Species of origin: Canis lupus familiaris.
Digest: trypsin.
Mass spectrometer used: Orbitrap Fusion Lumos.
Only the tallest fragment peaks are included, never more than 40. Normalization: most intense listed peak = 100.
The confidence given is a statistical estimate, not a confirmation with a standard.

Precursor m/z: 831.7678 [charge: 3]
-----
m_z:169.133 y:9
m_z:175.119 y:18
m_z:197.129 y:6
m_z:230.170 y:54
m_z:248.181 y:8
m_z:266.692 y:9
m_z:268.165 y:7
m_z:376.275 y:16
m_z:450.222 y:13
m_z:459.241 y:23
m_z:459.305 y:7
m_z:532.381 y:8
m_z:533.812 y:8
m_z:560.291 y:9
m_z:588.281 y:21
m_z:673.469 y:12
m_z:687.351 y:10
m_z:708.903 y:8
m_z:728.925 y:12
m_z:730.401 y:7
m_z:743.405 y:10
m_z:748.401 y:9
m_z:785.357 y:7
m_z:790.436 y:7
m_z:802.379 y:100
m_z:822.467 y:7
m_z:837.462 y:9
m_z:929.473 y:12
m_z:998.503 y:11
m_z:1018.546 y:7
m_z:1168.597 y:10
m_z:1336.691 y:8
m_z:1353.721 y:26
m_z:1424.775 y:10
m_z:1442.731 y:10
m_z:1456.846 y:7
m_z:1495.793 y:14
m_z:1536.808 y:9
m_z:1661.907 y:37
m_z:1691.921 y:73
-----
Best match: (tmt)-NDEVDPVAASAEYELEK(tmt)R (99%)
Elemental formula: C102[13C]8H175N25[15N]2O38
Monoisotopic mass: 2492.2800 Da
Intensity explained: 69%
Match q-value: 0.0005
Taxon: Canis lupus
Stretches of unproven order: N1-D2, P6-V7, S10-E12, Y13-E16
Peak identities: y(1) at 175.12, y(2) at 532.38, y(2)++ at 266.69, y(6)++ at 533.81, y(9) at 1353.72, y(10) at 1424.78, y(11) at 1495.79, y(11)++ at 748.40, y(13) at 1691.92, b(2) at 459.24, b(3) at 588.28, b(4) at 687.35, b(5) at 802.38, b(7) at 998.50, y(9)-NH3 at 1336.69, y(13)-H2O++ at 837.46, b(5)-NH3 at 785.36, a(3) at 560.29, PV-CO internal at 169.13, PV internal at 197.13, PVA internal at 268.17, whole tag at 230.17